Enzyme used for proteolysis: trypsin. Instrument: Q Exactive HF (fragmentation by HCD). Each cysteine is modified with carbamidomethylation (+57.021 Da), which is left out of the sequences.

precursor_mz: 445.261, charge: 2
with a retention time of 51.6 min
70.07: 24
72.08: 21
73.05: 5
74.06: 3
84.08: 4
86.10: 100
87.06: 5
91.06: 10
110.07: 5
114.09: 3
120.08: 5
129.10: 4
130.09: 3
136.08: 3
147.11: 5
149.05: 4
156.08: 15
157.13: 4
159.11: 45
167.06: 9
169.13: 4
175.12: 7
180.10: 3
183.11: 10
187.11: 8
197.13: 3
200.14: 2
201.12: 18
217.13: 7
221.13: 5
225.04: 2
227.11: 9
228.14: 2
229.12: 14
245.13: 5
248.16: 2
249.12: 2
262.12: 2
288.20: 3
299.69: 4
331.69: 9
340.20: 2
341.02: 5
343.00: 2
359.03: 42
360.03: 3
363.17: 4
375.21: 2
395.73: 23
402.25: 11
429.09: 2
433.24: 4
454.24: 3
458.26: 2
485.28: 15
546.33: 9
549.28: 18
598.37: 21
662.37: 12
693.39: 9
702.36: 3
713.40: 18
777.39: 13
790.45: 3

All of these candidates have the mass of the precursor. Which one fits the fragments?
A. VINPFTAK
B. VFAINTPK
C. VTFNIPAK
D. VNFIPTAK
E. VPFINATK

E, i.e. VPFINATK.

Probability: 99%
Matched peaks:
147.11 → y1+
248.16 → y2+
433.24 → y4+
546.33 → y5+
693.39 → y6+
790.45 → y7+
395.73 → y7++
197.13 → b2+
129.10 → y1-H2O+
130.09 → y1-NH3+
169.13 → a2+
70.07 → P immonium
72.08 → V immonium
74.06 → T immonium
84.08 → K-NH3 immonium
86.10 → L/I immonium
87.06 → N immonium
120.08 → F immonium
Likely also present: LDIM(+15.99)NLR [z=2] - y1+ 175.12, b2+ 229.12, y2+ 288.20, y3+ 402.25, y4+ 549.28, y5+ 662.37, y6+ 777.39